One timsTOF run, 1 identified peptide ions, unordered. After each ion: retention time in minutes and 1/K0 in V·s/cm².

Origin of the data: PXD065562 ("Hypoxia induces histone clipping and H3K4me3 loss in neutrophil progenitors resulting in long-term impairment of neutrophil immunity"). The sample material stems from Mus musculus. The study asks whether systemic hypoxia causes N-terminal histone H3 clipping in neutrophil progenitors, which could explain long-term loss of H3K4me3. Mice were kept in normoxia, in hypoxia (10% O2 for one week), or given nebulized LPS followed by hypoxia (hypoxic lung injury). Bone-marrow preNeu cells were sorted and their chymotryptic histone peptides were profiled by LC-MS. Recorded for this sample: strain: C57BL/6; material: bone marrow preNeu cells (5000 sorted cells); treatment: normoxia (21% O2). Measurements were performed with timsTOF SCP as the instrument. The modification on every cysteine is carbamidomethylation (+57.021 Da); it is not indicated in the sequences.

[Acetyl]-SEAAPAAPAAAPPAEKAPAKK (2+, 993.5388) RT 13.6 min; 1/K0 = 1.276